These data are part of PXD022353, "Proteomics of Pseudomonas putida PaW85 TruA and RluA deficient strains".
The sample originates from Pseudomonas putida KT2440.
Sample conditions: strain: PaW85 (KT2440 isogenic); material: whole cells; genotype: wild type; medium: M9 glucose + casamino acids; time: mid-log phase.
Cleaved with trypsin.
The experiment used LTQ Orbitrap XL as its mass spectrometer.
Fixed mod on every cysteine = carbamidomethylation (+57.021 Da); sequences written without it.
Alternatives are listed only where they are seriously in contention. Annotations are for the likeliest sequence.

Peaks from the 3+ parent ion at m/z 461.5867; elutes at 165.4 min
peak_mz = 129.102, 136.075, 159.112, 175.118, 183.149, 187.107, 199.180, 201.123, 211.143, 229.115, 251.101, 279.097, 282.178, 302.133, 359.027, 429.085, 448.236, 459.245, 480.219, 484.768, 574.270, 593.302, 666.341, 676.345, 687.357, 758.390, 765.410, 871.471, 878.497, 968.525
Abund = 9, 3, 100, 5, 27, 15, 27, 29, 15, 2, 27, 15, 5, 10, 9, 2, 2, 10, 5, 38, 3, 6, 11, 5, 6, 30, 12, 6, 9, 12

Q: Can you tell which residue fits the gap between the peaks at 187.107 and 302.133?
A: The residue matching the gap of 115.026 is aspartate (D), residue mass 115.027.

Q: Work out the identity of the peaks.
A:
  159.112 a2
  175.118 y1
  183.149 int IP-CO
  187.107 b2
  201.123 int DI-CO
  211.143 int IP
  229.115 int DI
  282.178 int PLA
  302.133 b3
  459.245 y3
  484.768 y8^2
  574.270 y4
  687.357 y5
  758.390 y6
  871.471 y7
  968.525 y8

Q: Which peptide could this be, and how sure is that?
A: SVDIPLAIDHFR (99%)

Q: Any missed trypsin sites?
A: It has none.

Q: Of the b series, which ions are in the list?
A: b2 and b3.

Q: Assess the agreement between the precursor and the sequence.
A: Compared with the calculated m/z (461.5857), the error amounts to +2.1 ppm.

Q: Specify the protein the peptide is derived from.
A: Aldehyde dehydrogenase (aldA, Q88K06), residues 117 to 128.